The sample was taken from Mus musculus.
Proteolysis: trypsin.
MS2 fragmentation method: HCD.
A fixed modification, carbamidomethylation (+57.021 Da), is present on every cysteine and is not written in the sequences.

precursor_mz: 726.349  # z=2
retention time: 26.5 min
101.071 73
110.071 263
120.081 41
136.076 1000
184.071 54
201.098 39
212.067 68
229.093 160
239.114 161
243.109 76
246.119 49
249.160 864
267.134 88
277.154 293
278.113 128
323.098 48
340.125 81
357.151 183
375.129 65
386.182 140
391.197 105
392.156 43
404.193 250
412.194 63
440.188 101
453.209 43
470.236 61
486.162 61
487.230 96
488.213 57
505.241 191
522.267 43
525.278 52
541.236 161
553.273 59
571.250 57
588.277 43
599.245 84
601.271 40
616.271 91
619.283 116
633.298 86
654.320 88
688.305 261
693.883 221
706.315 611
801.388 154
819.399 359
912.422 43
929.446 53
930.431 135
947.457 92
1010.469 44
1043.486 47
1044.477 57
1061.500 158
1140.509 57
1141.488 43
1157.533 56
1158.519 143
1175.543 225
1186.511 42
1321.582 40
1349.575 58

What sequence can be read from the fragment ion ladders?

Precursor m/z 726.349, charge 2+, neutral mass 1450.683 Da.

Take water plus a proton (19.018) as the start and read the y series from the C-terminus:
y2 267.134: +248.116 = a gap that may be F + T (this step gives no order)
y3 404.193: +137.059 = H
y5 619.283: +215.090 = a gap that may be N + T, or Q + S (this step gives no order)
y6 706.315: +87.032 = S
y7 819.399: +113.084 = L/I
y9 1061.500: +242.101 = a gap that may be N + Q (this step gives no order)
y10 1175.543: +114.043 = N
Step from the last y ion to MH+: 276.15 = a gap that may be L/I + Y (this step gives no order)

b-ion ladder, read starting at the N-terminus, from a single proton (1.007):
b2 277.154: +276.147 = a gap that may be L/I + Y (this step gives no order)
b3 391.197: +114.043 = N
b4 505.241: +114.044 = N
b5 633.298: +128.057 = Q
b? 947.457: +314.159 = a gap that may be K + W (this step gives no order)

b 947.457 plus y 619.283 differs from the neutral mass plus two protons by 114.04 = N
b 947.457 plus y 404.193 differs from the neutral mass plus two protons by 101.05 = T

What the steps support is {276.147}NNQLSNTH{248.116}; they leave the rest open. I and L are not distinguished.

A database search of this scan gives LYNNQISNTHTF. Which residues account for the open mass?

276.147: LY, 276.147 by calculation
248.116: TF, 248.116 by calculation
The whole peptide comes to 1450.684 Da, against 1450.683 measured.

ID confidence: 99%
Matched peaks:
* 267.13 = y_2 +TF
* 404.19 = y_3 +H
* 619.28 = y_5 +NT
* 706.32 = y_6 +S
* 819.40 = y_7 +I
* 1061.50 = y_9 +NQ
* 1175.54 = y_10 +N
* 588.28 = y_10^2+
* 277.15 = b_2 +LY
* 391.20 = b_3 +N
* 505.24 = b_4 +N
* 633.30 = b_5 +Q
* 947.46 = b_8 +ISN
* 386.18 = y_3-H2O
* 601.27 = y_5-H2O
* 688.31 = y_6-H2O
* 801.39 = y_7-H2O
* 1043.49 = y_9-H2O
* 1044.48 = y_9-NH3
* 1157.53 = y_10-H2O
* 1158.52 = y_10-NH3
* 1321.58 = y_11-NH3
* 487.23 = b_4-H2O
* 488.21 = b_4-NH3
* 616.27 = b_5-NH3
* 929.45 = b_8-H2O
* 930.43 = b_8-NH3
* 249.16 = a_2
* 201.10 = int NN-CO
* 229.09 = int NN
* 239.11 = int TH
* 243.11 = int NQ
* 278.11 = int YN
* 357.15 = int NNQ
* 392.16 = int YNN
* 440.19 = int SNTH
* 470.24 = int NNQI
* 101.07 = Imm-Q
* 110.07 = Imm-H
* 120.08 = Imm-F
* 136.08 = Imm-Y